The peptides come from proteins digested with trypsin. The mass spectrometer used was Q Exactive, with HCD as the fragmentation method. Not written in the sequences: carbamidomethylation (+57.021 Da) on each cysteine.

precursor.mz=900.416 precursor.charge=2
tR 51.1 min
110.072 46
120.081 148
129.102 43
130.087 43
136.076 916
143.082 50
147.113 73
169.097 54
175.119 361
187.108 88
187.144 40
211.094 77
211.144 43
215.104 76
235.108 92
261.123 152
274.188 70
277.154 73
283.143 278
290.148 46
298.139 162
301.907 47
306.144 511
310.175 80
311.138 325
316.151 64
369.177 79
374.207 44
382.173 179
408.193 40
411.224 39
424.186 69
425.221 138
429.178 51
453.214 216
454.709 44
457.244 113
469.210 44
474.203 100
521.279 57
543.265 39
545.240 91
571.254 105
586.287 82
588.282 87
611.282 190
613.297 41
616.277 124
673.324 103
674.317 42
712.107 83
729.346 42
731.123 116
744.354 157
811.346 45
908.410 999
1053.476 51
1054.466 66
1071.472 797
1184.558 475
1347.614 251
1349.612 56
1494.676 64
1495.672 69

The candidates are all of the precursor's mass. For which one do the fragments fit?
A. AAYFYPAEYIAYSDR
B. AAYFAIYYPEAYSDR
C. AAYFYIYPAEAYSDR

Select C (AAYFYIYPAEAYSDR). The matched b and y ions number 11 for A, 9 for B and 14 for C.

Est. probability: 0.99
Explained peaks:
- y8, 908.410
- immonium Y, 136.076
- y9, 1071.472
- b3, 306.144
- y10, 1184.558
- y1, 175.119
- internal YF, 311.138
- internal YF-CO, 283.143
- y11, 1347.614
- b4, 453.214
- y5, 611.282
- internal AYF, 382.173
- internal PAE, 298.139
- internal YP, 261.123
- immonium F, 120.081
- a4, 425.221
- b5, 616.277
- internal YFY, 474.203
- internal AY, 235.108
- internal AYFY, 545.240
- a5, 588.282
- internal PAEA, 369.177
- internal YI, 277.154
- y12 isotope, 1495.672
- y12, 1494.676
- internal PA, 169.097
- b2, 143.082
- y2, 290.148
- internal IYP, 374.207
- y8++, 454.709
- y11++, 674.317